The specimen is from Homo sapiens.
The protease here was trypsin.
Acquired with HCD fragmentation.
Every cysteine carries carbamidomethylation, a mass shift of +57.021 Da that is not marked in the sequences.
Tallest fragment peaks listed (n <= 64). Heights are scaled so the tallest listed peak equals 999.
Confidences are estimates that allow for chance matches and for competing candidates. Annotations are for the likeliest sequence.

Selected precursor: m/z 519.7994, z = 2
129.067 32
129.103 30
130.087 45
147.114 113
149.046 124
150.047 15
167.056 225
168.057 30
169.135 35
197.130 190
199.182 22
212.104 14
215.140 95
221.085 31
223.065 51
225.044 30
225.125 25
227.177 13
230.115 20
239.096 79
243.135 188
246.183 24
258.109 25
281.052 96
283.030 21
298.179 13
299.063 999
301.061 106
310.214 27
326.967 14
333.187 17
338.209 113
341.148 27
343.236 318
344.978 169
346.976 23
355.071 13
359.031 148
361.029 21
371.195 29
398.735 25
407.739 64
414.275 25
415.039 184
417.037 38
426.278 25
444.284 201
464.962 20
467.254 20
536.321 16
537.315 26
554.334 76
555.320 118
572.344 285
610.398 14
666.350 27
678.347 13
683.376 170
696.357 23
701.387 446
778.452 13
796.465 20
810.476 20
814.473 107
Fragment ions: y1-H2O 129.10; y1-NH3 130.09; y1 147.11; a2 197.13; int IL-CO 199.18; int QT-H2O 212.10; int LE-CO 215.14; b2 225.13; int IL 227.18; int QT 230.12; int LE 243.14; y2 246.18; int EQ 258.11; int TPV 298.18; a3 310.21; b3 338.21; y3 343.24; int LEQ 371.20; y7-H2O++ 398.74; y7++ 407.74; y4-H2O 426.28; y4 444.28; b4 467.25; y5-H2O 554.33; y5-NH3 555.32; y5 572.34; b6-H2O 678.35; y6-H2O 683.38; b6 696.36; y6 701.39; y7-H2O 796.47; y7 814.47
Best candidate: (-17.03)-QILEQTPVK
Conf.: 99%
Modified residues: cyclisation to pyroglutamate on the N-terminus | Formula: C47H79N11O15 | Precursor mass error: +8.2 ppm | Share of listed intensity explained: 52% | Organism: Homo sapiens | Observed mass: 1037.584 Da | Order not fixed by the main ion series: Q1-I2